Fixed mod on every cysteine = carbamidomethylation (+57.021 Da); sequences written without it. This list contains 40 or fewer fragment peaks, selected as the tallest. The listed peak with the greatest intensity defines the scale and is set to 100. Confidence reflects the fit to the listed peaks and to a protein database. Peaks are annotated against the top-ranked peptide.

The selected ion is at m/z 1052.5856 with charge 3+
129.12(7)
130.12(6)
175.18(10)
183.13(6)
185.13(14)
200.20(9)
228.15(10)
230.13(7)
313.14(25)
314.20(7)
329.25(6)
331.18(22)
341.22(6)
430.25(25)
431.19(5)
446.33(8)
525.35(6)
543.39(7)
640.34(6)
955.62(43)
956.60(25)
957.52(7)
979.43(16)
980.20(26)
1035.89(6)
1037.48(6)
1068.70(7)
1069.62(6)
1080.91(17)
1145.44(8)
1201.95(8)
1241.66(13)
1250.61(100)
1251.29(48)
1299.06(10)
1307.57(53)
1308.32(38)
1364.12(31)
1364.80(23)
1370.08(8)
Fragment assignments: 175.18 -> y1, 446.33 -> y4, 955.62 -> y9, 1068.70 -> y10, 1037.48 -> y19²⁺, 1080.91 -> y20²⁺, 1145.44 -> y21²⁺, 1201.95 -> y22²⁺, 1250.61 -> y23²⁺, 1307.57 -> y24²⁺, 1364.12 -> y25²⁺, 331.18 -> b3, 430.25 -> b4, 543.39 -> b5, 329.25 -> b6²⁺, 185.13 -> b2-H2O, 313.14 -> b3-H2O, 525.35 -> b5-H2O, 640.34 -> b6-NH3, 1241.66 -> y23-NH3²⁺ or y23-H2O²⁺, 431.19 -> b4+i, 956.60 -> y9+i
ID: TTQVLNPLESDRPHLATTLLPGLLEALSR, 90%
Calculated monoisotopic mass: 3154.7350 Da
Error: -0.0 ppm
Cleavages seen: 12 of 28
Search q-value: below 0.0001
Organism: Mycolicibacterium smegmatis
Measured neutral mass: 3154.735 Da

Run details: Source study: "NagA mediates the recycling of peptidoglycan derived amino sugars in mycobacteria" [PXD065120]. Sampled organism(s): Mycolicibacterium smegmatis. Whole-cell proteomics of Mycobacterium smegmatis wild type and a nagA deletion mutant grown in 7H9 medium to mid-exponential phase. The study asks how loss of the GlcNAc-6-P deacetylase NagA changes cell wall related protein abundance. Sample conditions: material: whole cells; medium: Middlebrook 7H9; time: mid-exponential phase (OD600 0.8); genotype: nagA deletion mutant. Proteolytic enzyme: trypsin. Instrument of acquisition: Orbitrap Fusion. Fragments were measured at unit resolution, so match them within 0.5 m/z.